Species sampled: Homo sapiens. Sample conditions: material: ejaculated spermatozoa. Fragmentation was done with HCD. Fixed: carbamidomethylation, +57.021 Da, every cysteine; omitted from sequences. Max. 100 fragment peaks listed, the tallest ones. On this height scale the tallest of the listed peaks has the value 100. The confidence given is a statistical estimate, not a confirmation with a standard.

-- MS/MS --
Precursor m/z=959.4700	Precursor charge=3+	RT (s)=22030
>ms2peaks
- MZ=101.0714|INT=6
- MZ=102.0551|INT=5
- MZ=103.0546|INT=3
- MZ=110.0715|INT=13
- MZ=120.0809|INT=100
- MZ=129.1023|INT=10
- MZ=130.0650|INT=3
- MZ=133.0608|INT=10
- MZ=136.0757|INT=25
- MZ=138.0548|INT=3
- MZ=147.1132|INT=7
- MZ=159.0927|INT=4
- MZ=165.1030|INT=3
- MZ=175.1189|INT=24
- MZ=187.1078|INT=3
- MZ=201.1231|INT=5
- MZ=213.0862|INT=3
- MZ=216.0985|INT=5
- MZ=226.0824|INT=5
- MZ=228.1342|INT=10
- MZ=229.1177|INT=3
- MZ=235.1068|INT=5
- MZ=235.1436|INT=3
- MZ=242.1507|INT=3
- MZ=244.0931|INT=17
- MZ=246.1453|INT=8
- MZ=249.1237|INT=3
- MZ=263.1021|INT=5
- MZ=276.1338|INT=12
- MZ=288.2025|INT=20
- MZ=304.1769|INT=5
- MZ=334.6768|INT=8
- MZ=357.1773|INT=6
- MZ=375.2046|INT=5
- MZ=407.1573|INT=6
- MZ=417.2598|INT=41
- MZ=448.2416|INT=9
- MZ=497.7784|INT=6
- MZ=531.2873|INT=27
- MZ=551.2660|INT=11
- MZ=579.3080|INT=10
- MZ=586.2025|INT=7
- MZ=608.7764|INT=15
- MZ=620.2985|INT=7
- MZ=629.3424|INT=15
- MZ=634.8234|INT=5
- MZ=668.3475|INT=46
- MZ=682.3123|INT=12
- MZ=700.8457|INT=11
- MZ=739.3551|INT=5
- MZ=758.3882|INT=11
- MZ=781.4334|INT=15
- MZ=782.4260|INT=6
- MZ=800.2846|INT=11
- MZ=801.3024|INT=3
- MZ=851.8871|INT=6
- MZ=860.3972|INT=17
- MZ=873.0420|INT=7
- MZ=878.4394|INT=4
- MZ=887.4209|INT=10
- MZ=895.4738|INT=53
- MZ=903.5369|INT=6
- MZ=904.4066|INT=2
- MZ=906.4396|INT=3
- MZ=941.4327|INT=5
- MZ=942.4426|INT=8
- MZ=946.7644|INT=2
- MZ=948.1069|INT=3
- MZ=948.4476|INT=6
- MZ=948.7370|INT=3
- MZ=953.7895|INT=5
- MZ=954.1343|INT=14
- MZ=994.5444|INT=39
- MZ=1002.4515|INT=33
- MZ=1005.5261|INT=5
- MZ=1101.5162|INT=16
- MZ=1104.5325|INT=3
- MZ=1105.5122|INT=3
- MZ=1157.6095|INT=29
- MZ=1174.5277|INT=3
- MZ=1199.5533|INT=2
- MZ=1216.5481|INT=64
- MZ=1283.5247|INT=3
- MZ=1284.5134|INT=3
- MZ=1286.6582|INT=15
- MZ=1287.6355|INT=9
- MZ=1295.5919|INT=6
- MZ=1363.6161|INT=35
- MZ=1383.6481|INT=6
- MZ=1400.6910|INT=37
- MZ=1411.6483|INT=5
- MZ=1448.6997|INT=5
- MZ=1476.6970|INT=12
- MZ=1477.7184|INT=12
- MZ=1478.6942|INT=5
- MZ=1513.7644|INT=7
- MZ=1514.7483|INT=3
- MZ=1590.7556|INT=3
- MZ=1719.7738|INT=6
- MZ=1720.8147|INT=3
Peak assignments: 175.1189 y1 +R; 288.2025 y2 +L; 531.2873 y4 +NE; 668.3475 y5 +H; 334.6768 y5 2+; 781.4334 y6 +L; 895.4738 y7 +N; 448.2416 y7 2+; 994.5444 y8 +V; 497.7784 y8 2+; 1157.6095 y9 +Y; 579.3080 y9 2+; 1286.6582 y10 +E; 1400.6910 y11 +N; 700.8457 y11 2+; 1513.7644 y12 +I; 304.1769 b2 +RF; 417.2598 b3 +L; 629.3424 b5 +PD; 758.3882 b6 +E; 887.4209 b7 +E; 1002.4515 b8 +D; 1101.5162 b9 +V; 551.2660 b9 2+; 1216.5481 b10 +D; 608.7764 b10 2+; 1363.6161 b11 +F; 682.3123 b11 2+; 1476.6970 b12 +I; 1590.7556 b13 +N; 1719.7738 b14 +E; 860.3972 b14 2+; 878.4394 y7-NH3; 634.8234 y10-H2O 2+; 1383.6481 y11-NH3; 851.8871 b14-NH3 2+; 1448.6997 a12; 953.7895 precursor-NH3 3+; 213.0862 int PD; 216.0985 int NE-CO; 226.0824 int NE-H2O; 228.1342 int IN; 235.1068 int DF-CO; 244.0931 int NE; 263.1021 int DF; 357.1773 int INE; 375.2046 int FIN; 407.1573 int NEY; 586.2025 int PDEED; 102.0551 immonium E; 110.0715 immonium H; 120.0809 immonium F; 136.0757 immonium Y
Candidate peptides:
1. RFLPDEEDVDFINEYVNLHNELR (firm)
Monoisotopic mass: 2875.3777 Da
Error: +3.6 ppm
Bond coverage: 19 of 22
Protein match: GLIPR1-like protein 2 (GLIPR1L2, Q4G1C9)
Precursor neutral mass: 2875.388 Da